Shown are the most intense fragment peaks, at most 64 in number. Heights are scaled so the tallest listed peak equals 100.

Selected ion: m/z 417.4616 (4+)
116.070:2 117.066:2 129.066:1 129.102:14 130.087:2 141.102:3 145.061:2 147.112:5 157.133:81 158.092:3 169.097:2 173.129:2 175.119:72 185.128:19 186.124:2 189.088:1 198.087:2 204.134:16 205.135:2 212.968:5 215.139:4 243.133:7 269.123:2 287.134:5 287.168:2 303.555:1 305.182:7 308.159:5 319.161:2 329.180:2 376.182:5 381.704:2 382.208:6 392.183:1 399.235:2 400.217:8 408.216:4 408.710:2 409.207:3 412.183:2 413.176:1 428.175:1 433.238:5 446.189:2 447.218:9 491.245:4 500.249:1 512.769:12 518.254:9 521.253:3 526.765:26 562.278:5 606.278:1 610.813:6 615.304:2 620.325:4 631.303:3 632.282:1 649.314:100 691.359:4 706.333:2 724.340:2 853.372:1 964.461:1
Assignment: KAEGGGGGGRPGAPAAGDGK
Certainty: firm
Elemental formula: C67H111N25O25
Precursor mass error: -0.6 ppm
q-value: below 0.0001
Source protein: Heterogeneous nuclear ribonucleoprotein U (HNRNPU, A2VDN7)
Species: Bos taurus
Neutral mass: 1665.817 Da
Order taken from the database: K1-E3, G7-G12
Annotated peaks:
  526.765 b13 2+
  204.134 y2
  129.102 y1-H2O
  447.218 y5
  518.254 y6
  610.813 b15 2+
  376.182 y4
  147.112 y1
  308.159 y7 2+
  491.245 b12 2+
  319.161 y3
  615.304 y7
  205.135 y2 13C
  186.124 y2-H2O
  329.180 b3
  130.087 y1-NH3
  964.461 b12-NH3
  500.249 b6

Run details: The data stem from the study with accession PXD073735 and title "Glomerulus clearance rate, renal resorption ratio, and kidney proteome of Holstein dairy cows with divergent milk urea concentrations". Derived from Bos taurus. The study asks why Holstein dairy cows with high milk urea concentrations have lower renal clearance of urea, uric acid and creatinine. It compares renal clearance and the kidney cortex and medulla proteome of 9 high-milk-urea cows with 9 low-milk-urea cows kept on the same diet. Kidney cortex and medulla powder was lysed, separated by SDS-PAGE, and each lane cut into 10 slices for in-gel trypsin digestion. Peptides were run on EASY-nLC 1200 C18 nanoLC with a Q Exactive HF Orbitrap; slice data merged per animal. Experimental condition: strain: German Holstein; material: kidney cortex and medulla; medium: total mixed ration, 15% crude protein. Protease: trypsin. Mass spectrometer: Q Exactive HF.